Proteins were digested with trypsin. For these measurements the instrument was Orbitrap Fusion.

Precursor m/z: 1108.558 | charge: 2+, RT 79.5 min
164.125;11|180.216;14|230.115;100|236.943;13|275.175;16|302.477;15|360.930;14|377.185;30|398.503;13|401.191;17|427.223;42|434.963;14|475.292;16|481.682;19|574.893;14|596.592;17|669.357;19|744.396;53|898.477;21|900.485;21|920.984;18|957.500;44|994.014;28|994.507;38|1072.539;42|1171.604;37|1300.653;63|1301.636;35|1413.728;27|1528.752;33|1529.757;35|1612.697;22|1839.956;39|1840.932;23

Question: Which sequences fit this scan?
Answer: TQFPTLDIEVDGGVGPDTVQK
How sure: almost certain
Other contenders: nothing close

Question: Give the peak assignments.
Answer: 230.115 = b_2, 275.175 = y_2, 377.185 = b_3, 427.223 = int. PTLD, 475.292 = y_4, 669.357 = y_6-H2O, 744.396 = y_7, 898.477 = b_8-H2O, 900.485 = y_9, 957.500 = y_10, 994.014 = y_19++, 994.507 = y_19++ M+1, 1072.539 = y_11, 1171.604 = y_12, 1300.653 = y_13, 1413.728 = y_14, 1528.752 = y_15, 1529.757 = b_15, 1839.956 = y_18